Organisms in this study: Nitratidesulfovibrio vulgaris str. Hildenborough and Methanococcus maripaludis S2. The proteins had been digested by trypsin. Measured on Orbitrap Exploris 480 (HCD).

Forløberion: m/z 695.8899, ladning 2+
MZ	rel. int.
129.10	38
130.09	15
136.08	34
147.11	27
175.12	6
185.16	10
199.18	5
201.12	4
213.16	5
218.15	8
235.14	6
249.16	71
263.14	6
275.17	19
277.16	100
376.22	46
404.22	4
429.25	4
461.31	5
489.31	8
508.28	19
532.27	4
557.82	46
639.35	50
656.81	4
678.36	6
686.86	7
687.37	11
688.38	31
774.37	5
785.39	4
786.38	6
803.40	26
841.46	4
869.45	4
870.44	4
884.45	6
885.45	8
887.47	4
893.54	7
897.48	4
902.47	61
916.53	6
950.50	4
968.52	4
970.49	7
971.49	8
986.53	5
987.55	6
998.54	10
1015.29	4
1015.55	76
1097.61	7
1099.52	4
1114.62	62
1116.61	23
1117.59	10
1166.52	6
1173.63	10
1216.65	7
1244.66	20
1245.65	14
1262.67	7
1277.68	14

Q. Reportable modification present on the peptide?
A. Negative.

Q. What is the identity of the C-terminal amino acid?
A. Lysine (K)

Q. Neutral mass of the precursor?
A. (m/z − 1.00728) × 2 = 1389.765 Da.

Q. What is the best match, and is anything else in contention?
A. IYVIVDRQEGAK (0.99)

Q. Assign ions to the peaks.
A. b2 (277.16), y9 (1015.55), a2 (249.16), y10 (1114.62), y8 (902.47), y11 2+ (639.35), y10 2+ (557.82), b3 (376.22), y1-H2O (129.10), Imm-Y (136.08), y6 (688.38), y1 (147.11), y7 (803.40), b9 (1116.61), b11 (1244.66), y3 (275.17), y9 2+ (508.28), y1-NH3 (130.09), y11 (1277.68), parent-NH3 2+ (687.37), b10 (1173.63), int VI-CO (185.16), y2 (218.15), y8-NH3 (885.45), b4 (489.31), int YV-CO (235.14), y7-NH3 (786.38), int YV (263.14), int VI (213.16), a4 (461.31), y2-NH3 (201.12), y4 (404.22), y5 (532.27), y7-H2O (785.39)